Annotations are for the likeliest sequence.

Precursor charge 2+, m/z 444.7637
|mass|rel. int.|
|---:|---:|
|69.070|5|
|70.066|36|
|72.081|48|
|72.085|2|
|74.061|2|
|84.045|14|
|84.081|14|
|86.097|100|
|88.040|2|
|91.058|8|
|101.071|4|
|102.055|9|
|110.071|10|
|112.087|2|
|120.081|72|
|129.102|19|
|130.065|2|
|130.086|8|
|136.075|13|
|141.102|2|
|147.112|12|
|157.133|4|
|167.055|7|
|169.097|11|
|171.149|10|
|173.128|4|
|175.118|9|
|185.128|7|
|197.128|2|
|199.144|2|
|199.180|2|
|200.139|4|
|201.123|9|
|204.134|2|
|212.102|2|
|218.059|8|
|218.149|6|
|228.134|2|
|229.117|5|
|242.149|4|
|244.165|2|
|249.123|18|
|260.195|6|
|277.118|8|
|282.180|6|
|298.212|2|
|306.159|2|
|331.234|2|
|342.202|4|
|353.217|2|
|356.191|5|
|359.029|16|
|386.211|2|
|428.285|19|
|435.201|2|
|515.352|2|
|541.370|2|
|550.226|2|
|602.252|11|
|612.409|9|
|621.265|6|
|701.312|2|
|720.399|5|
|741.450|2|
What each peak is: 147.112 -> y1 | 260.195 -> y2 | 331.234 -> y3 | 428.285 -> y4 | 541.370 -> y5 | 612.409 -> y6 | 741.450 -> y7 | 277.118 -> b2 | 129.102 -> y1-H2O | 130.086 -> y1-NH3 | 249.123 -> a2 | 141.102 -> int(PA-CO) | 157.133 -> int(AL-CO) | 169.097 -> int(PA) | 185.128 -> int(AL) | 282.180 -> int(ALP) | 353.217 -> int(ALPA) | 70.066 -> immonium P | 84.045 -> immonium E-H2O | 84.081 -> immonium K-NH3 | 86.097 -> immonium L/I | 102.055 -> immonium E | 120.081 -> immonium F
Candidate peptides:
1) FEALPAIK | 99%
Elemental formula: C43H69N9O11; Calculated monoisotopic mass: 887.5117 Da; Share of listed intensity explained: 62%; Cleavages seen: 7 of 7; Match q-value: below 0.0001; Protein: glutathione transferase (MEDL_24430, A0A8S3RPS8); Position in protein: 187-194; Species: Mytilus edulis; Observed mass: 887.513 Da

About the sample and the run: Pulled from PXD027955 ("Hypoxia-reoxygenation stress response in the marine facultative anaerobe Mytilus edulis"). This one is from Mytilus edulis. Protein cleavage by trypsin. Instrument: Q Exactive.